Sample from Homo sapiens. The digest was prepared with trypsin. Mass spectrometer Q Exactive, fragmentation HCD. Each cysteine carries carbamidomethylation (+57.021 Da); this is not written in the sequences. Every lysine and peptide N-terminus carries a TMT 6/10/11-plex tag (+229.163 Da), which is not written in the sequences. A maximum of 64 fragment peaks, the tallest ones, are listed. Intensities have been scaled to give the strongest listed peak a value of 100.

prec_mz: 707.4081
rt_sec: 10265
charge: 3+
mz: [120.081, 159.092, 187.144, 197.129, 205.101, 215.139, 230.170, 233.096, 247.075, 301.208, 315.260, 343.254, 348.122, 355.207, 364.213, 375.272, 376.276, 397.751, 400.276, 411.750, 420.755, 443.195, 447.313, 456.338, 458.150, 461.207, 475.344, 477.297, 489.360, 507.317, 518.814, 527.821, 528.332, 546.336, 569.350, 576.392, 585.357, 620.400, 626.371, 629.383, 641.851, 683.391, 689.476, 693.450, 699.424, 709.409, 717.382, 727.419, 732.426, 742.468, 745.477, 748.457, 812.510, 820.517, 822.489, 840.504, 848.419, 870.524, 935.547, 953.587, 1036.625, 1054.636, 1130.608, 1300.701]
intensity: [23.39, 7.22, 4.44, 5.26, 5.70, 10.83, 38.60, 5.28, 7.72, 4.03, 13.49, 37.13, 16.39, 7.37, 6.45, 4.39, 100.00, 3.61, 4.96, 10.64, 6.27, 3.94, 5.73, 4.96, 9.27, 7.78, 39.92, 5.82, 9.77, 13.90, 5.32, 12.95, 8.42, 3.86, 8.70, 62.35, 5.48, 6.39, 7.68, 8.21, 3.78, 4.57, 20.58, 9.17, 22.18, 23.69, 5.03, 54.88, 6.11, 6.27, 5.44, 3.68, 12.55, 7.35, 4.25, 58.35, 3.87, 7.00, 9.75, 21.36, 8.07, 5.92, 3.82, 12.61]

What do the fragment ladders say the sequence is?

With m/z 707.4081 and charge 3+, the precursor has a neutral mass of 2119.202 Da.

y ladder, starting at 19.018 for water plus a proton, read from the C-terminus:
y1 376.276: +357.258 = K(+229.16)
y2 475.344: +99.068 = V
y3 576.392: +101.048 = T
y4 689.476: +113.084 = L/I
y5 820.517: +131.041 = M
y6 935.547: +115.030 = D
Beyond the last y ion, up to the whole peptide (MH+): 1184.66 = an unresolved gap

The b-ion series, read from the N-terminus, with a start of 1.007 (one proton):
b1 343.254: +342.247 = L/I with the terminal +229.16
b3 569.350: +226.096 = a gap consistent with E + P
b4 626.371: +57.021 = G
b5 727.419: +101.048 = T
b6 840.504: +113.085 = L/I
b7 953.587: +113.083 = L/I
b8 1054.636: +101.049 = T
b10 1300.701: +246.065 = a gap consistent with D + M

Across the two ladders, b 1054.636 to the complement of y 935.547: 131.03 = M

Together the steps give L{226.096}GTLLTMDMLTVK, with each open stretch written as its mass. L = Leu or Ile.

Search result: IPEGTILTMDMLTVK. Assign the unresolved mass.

226.096: PE, 226.095 by calculation
Its calculated mass is 2119.204 Da, and the precursor gives 2119.202.

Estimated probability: 0.99
Peak annotations: 376.28 y1 +K; 475.34 y2 +V; 576.39 y3 +T; 689.48 y4 +L; 820.52 y5 +M; 935.55 y6 +D; 343.25 b1 +I; 569.35 b3 +PE; 626.37 b4 +G; 727.42 b5 +T; 840.50 b6 +I; 953.59 b7 +L; 1054.64 b8 +T; 1300.70 b10 +MD; 709.41 b5-H2O; 822.49 b6-H2O; 1036.63 b8-H2O; 315.26 a1; 699.42 a5; 812.51 a6; 187.14 internal TI-CO; 197.13 internal TI-H2O; 205.10 internal TM-CO; 215.14 internal TI; 233.10 internal TM; 247.08 internal MD; 348.12 internal TMD; 461.21 internal LTMD; 230.17 tag ion